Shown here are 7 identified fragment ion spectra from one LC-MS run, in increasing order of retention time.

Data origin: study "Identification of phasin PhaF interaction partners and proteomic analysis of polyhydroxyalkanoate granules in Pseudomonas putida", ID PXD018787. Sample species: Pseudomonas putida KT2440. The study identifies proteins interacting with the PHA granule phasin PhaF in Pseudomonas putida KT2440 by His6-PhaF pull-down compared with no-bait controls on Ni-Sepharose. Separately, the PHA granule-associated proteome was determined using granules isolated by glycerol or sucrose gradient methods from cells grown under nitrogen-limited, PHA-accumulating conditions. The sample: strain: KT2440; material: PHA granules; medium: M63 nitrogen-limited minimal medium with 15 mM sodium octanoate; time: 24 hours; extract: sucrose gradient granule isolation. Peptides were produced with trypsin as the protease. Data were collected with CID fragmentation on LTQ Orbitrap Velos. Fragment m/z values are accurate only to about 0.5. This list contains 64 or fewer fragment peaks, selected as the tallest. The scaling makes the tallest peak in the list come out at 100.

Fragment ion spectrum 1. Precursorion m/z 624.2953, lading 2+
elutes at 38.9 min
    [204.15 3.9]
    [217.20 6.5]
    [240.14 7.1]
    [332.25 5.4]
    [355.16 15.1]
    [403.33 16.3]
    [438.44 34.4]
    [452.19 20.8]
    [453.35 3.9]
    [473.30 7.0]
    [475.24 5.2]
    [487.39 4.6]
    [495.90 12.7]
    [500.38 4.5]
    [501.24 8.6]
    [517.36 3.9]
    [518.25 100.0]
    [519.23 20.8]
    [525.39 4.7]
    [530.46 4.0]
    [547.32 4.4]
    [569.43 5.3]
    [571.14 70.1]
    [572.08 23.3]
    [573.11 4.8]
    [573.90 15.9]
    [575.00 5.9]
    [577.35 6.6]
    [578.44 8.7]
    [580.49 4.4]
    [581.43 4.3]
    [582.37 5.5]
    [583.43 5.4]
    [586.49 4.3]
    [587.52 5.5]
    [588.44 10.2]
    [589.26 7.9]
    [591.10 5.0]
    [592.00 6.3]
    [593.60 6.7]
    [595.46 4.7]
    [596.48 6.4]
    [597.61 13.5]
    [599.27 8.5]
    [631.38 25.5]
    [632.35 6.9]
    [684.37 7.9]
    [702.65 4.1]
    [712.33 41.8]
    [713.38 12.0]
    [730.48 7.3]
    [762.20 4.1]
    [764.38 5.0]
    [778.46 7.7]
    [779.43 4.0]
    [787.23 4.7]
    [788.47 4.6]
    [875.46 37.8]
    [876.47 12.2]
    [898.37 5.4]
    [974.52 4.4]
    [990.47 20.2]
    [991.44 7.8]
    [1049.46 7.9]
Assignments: y2 (204.15), b2-H2O (240.14), y3 (332.25), b3-H2O (355.16), y4 (403.33), y8^2+ (438.44), b4-H2O (452.19), b4-H2O 13C (453.35), y9^2+ (495.90), y5-NH3 (501.24), y5 (518.25), y5 13C (519.23), b5-H2O (599.27), y6 (631.38), y6 13C (632.35), b6-H2O (712.33), b6-H2O 13C (713.38), b6 (730.48), y7 (778.46), y7 13C (779.43), y8 (875.46), y8 13C (876.47), b8-H2O (898.37), y9 (990.47), y9 13C (991.44)
Sequences that fit:
1. EQDPFIDAQGK (99%)
Theoretical neutral mass: 1246.5830 Da | Precursor neutral mass: 1246.576 Da

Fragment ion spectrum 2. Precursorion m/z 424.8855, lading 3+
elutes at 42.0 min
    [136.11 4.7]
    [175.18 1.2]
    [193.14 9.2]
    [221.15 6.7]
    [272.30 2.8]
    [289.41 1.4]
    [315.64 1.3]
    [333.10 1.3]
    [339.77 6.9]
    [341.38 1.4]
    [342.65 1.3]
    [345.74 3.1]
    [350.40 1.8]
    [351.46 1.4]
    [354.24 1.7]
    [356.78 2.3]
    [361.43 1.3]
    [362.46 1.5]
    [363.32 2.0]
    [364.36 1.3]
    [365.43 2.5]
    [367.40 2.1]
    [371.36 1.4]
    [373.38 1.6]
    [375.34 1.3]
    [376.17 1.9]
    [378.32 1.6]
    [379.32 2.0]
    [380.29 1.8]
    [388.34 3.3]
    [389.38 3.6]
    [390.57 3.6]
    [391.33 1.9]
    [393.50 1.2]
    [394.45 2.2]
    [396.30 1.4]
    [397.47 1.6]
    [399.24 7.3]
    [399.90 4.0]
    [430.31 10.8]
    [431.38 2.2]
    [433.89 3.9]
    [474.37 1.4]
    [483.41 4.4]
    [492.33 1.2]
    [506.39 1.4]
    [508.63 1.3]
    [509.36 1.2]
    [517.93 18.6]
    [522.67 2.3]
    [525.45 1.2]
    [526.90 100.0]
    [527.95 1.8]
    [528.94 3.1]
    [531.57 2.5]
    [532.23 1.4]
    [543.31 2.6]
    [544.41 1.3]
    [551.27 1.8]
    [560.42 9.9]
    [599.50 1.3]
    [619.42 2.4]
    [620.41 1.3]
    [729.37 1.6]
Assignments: immonium Y (136.11), a2 (193.14), b2 (221.15), y6^2+ (365.43), y4 (430.31), y4 13C (431.38), y7^2+ (433.89), y8^2+ (483.41), y9-H2O^2+ (517.93), y9^2+ (526.90), y5 (543.31)
Sequences that fit:
1. GYSVHWLGTPR (99%)
Theoretical neutral mass: 1271.6411 Da | Precursor neutral mass: 1271.635 Da

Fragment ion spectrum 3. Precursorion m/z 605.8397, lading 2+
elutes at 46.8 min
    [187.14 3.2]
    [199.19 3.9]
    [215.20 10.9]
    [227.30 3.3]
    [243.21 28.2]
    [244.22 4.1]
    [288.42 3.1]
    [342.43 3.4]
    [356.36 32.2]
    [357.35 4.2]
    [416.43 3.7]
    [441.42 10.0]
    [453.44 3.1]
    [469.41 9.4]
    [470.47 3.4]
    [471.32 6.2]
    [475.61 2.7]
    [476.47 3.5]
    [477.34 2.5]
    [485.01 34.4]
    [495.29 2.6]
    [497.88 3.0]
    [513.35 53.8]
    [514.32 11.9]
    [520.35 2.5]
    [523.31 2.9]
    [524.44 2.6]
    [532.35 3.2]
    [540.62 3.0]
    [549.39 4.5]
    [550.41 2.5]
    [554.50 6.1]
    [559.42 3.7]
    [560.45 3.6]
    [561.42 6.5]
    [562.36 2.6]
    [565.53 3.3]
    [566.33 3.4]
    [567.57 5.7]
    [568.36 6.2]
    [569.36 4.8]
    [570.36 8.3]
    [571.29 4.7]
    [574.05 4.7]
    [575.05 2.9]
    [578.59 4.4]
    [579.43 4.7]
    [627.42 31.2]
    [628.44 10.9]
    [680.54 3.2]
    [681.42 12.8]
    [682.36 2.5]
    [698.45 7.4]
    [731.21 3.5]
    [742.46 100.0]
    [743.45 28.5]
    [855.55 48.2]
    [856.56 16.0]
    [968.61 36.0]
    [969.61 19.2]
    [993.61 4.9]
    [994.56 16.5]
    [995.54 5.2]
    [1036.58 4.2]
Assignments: a2 (215.20), b2 (243.21), y2 (288.42), b3 (356.36), b3 13C (357.35), y3 (416.43), a4 (441.42), b4 (469.41), b4 13C (470.47), y8^2+ (485.01), y4-H2O (495.29), y4 (513.35), y4 13C (514.32), y9^2+ (549.39), b5-H2O (566.33), y5 (627.42), y5 13C (628.44), b6-NH3 (681.42), b6-NH3 13C (682.36), b6 (698.45), y6 (742.46), y6 13C (743.45), y7 (855.55), y7 13C (856.56), y8 (968.61), y8 13C (969.61), b9 (1036.58)
Sequences that fit:
1. LELIDNPQLR (99%)
Theoretical neutral mass: 1209.6717 Da | Precursor neutral mass: 1209.665 Da

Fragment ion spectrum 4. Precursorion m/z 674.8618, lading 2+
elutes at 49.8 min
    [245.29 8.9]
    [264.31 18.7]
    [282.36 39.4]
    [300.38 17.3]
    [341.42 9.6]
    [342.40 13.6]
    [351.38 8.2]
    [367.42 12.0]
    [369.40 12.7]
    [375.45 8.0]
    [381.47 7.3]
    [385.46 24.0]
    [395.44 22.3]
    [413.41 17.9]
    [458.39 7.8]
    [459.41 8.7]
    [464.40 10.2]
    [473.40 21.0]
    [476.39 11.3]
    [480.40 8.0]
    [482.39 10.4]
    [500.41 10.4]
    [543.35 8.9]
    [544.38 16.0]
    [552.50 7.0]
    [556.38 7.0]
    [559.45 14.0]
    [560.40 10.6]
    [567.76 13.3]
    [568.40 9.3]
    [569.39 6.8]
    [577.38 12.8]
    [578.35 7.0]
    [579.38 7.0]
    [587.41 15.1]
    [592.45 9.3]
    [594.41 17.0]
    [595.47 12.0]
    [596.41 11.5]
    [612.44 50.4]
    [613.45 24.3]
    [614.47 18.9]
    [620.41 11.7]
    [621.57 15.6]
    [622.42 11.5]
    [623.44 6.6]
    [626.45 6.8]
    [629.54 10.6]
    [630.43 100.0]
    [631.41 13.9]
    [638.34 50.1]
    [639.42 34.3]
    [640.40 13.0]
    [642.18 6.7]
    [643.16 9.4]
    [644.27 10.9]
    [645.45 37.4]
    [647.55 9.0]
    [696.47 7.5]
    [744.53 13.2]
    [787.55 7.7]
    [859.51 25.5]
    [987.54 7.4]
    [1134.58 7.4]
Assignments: y4 or b4-NH3 (473.40), y5 (544.38), a5 (577.38), b5-H2O (587.41), y6 (645.45), y7 (744.53), b7-H2O (787.55), y8 (859.51), y9 (987.54), y10 (1134.58)
Sequences that fit:
1. ITFQDVTAGQLR (90%)
Theoretical neutral mass: 1347.7147 Da | Precursor neutral mass: 1347.709 Da

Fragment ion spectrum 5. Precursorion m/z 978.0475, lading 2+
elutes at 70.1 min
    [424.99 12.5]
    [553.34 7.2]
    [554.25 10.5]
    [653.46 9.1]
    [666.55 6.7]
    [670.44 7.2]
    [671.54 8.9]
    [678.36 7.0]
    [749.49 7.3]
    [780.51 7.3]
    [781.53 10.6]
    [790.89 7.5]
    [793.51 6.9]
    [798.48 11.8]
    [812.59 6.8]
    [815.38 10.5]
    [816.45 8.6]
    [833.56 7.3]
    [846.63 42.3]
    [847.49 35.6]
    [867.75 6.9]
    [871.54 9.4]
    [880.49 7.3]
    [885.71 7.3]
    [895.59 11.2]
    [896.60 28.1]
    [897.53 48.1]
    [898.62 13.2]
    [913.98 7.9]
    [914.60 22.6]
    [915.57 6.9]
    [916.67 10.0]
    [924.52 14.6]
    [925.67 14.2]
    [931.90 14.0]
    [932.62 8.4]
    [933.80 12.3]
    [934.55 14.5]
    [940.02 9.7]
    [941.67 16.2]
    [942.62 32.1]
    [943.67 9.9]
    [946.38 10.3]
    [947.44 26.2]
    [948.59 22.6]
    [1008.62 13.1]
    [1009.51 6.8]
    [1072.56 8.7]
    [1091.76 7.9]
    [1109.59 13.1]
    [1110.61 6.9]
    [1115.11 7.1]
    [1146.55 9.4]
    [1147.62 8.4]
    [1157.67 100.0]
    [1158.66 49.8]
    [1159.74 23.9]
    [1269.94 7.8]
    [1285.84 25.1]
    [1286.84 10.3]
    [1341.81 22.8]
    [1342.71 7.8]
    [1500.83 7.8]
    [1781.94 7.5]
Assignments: b5-H2O (553.34), b5-NH3 (554.25), b6-NH3 (653.46), b6 (670.44), y6 (749.49), b7-H2O (780.51), b7-NH3 (781.53), b7 (798.48), y7 (846.63), b8 (895.59), y16^2+ (913.98), y8 (947.44), b9 (1008.62), b9 13C (1009.51), b10-H2O (1091.76), b10 (1109.59), b10 13C (1110.61), y10 (1157.67), y10 13C (1158.66), y11 (1285.84), y11 13C (1286.84)
Sequences that fit:
1. QTLLDVQPLTPNLFSLR (90%)
Theoretical neutral mass: 1954.0888 Da | Precursor neutral mass: 1954.080 Da

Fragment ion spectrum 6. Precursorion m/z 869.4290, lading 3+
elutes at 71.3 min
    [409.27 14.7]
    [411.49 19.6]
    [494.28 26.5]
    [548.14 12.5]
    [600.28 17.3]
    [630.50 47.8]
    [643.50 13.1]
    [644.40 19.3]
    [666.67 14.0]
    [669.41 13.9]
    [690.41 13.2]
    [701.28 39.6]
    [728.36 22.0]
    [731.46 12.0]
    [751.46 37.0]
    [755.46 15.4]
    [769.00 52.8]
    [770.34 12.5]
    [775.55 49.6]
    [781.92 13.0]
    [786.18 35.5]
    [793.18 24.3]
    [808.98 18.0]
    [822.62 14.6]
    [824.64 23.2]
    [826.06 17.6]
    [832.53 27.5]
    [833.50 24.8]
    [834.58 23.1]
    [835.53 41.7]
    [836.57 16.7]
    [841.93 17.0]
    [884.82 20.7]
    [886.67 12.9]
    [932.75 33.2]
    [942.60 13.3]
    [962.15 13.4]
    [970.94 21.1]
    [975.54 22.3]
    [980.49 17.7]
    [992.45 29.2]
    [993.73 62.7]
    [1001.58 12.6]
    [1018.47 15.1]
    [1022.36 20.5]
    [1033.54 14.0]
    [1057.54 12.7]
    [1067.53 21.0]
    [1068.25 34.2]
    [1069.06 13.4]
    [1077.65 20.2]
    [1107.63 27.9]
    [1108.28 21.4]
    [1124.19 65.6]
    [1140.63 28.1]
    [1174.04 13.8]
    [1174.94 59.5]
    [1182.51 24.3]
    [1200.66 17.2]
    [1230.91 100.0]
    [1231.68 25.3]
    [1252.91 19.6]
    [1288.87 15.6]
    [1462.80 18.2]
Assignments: b4 (409.27), y5 (630.50), y6 (731.46), b15^2+ (751.46), y13^2+ (775.55), y7 or y14^2+ (832.53), b9 (886.67), y17^2+ (970.94), y8-NH3 (975.54), y8 (992.45), b11 (1057.54), b22^2+ (1174.04), b23^2+ (1230.91), y10 (1252.91)
Sequences that fit:
1. DVPPGTVYGGNPAEFIC[Carbamidomethyl]TTEQLIK (90%)
Theoretical neutral mass: 2605.2734 Da | Precursor neutral mass: 2605.265 Da

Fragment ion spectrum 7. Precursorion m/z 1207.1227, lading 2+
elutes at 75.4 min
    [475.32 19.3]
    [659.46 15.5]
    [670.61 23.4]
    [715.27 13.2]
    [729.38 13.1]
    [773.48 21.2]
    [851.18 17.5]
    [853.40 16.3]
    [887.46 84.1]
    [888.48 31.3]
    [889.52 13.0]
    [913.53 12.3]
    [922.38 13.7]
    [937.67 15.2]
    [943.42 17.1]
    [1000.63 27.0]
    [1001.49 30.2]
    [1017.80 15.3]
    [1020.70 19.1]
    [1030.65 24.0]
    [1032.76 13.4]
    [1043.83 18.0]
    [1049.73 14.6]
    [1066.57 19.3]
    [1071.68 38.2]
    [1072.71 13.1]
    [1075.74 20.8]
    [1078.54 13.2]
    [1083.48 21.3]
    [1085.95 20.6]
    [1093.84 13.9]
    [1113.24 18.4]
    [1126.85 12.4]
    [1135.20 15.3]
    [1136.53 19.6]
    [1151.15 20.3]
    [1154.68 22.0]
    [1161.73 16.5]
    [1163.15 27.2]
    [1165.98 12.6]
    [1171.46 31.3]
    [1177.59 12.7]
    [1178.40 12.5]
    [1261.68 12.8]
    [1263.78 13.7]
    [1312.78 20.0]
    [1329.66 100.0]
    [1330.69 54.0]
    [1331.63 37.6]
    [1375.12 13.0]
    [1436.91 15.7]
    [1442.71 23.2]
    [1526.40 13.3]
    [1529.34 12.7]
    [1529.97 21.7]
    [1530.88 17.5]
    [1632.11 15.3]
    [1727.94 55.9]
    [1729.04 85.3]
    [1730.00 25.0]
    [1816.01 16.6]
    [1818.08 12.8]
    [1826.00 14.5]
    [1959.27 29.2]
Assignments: y5 (475.32), y7 (659.46), y8 (773.48), y9 (887.46), y9 13C (888.48), a10 (943.42), y10 (1000.63), b11-H2O (1066.57), y11 (1071.68), y11 13C (1072.71), y13-NH3 (1312.78), y13 (1329.66), y13 13C (1330.69), y14 (1442.71), y15 (1529.97), y15 13C (1530.88), y17 (1727.94), b18 (1826.00), y20 (1959.27)
Sequences that fit:
1. IELVGSSPTSIEEAINNALAEAGK (99%)
Theoretical neutral mass: 2412.2384 Da | Precursor neutral mass: 2412.231 Da